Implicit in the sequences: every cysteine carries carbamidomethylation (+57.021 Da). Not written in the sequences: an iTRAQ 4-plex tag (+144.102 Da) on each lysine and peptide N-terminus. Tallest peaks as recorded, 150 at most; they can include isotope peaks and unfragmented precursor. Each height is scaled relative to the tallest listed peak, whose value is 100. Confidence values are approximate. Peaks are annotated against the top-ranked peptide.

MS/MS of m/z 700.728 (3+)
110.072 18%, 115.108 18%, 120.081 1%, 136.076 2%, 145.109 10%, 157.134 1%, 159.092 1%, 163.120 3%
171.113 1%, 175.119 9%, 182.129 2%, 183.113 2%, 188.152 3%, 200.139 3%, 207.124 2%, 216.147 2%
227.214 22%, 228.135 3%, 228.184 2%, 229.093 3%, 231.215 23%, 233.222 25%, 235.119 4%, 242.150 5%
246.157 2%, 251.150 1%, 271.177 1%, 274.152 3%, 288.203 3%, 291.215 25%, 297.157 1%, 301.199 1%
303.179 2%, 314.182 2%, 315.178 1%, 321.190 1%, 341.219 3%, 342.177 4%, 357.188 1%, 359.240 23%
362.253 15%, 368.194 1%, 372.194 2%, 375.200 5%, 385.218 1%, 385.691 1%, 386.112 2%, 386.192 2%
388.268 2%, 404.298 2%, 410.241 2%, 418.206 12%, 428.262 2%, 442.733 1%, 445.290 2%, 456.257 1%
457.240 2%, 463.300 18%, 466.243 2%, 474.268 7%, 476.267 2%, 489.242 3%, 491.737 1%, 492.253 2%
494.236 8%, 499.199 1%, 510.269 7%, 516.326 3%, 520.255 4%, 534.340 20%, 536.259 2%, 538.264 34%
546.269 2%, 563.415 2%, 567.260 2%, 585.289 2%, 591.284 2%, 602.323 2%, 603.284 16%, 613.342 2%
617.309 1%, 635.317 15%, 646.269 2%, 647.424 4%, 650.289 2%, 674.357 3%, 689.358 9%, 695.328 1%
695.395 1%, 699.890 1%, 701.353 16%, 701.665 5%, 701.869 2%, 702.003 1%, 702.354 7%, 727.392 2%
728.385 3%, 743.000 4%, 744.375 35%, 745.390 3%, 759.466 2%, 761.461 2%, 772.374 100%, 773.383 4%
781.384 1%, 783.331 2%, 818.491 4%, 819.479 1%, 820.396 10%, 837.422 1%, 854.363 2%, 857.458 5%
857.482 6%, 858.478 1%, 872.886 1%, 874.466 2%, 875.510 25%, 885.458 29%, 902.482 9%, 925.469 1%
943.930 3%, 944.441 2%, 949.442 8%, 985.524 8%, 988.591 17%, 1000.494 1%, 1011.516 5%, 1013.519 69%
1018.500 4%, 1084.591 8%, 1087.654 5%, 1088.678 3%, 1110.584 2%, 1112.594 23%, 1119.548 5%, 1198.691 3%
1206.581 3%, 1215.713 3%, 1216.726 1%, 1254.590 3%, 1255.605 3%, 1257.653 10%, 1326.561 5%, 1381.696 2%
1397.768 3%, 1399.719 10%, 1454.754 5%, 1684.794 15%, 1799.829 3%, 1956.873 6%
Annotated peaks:
| m/z | ion |
|---|---|
| 291.215 | y1+ +K |
| 362.253 | y2+ +A |
| 463.300 | y3+ +T |
| 534.340 | y4+ +A |
| 647.424 | y5+ +I |
| 761.461 | y6+ +N |
| 818.491 | y7+ +G |
| 875.510 | y8+ +G |
| 988.591 | y9+ +I |
| 1087.654 | y10+ +V |
| 1215.713 | y11+ +Q |
| 274.152 | b1+ +E |
| 375.200 | b2+ +T |
| 538.264 | b3+ +Y |
| 635.317 | b4+ +P |
| 772.374 | b5+ +H |
| 885.458 | b6+ +I |
| 1013.519 | b7+ +Q |
| 1112.594 | b8+ +V |
| 613.342 | b9++ +I |
| 727.392 | b12++ +GGN |
| 445.290 | y3-H2O+ |
| 516.326 | y4-H2O+ |
| 1198.691 | y11-NH3+ |
| 357.188 | b2-H2O+ |
| 520.255 | b3-H2O+ |
| 617.309 | b4-H2O+ |
| 246.157 | a1+ |
| 510.269 | a3+ |
| 985.524 | a7+ |
| 1084.591 | a8+ |
| 171.113 | IG internal |
| 200.139 | QV-CO internal |
| 207.124 | PH-CO internal |
| 228.135 | QV internal |
| 229.093 | GGN internal |
| 235.119 | PH internal |
| 242.150 | IQ internal |
| 251.150 | HI internal |
| 341.219 | IQV internal |
| 342.177 | IGGN internal |
| 110.072 | H immonium |
| 136.076 | Y immonium |
| 145.109 | intact tag |
| 115.108 | reporter ion |
| 773.383 | b5+ iso1 |
| 1216.726 | y11+ iso1 |
ID: ETYPHIQVIGGNIATAK (very strong)
Theoretical neutral mass: 2099.1619 Da
Matched intensity: 54%
Bonds covered: 16 of 16
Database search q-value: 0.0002
Observed mass: 2099.162 Da
Residues the ladder does not order: none

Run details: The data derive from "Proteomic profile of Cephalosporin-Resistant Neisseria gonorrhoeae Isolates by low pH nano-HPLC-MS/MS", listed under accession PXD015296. Sample species: Neisseria gonorrhoeae. The sample: material: cells; medium: GC agar; time: 20 h growth; extract: whole-cell lysate, tryptic peptides; itraq channels: reference strain ATCC 49226 (114) and three cephalosporin-resistant clinical isolates (115, 116, 117). Enzyme used for proteolysis: trypsin. MS instrument: Q Exactive.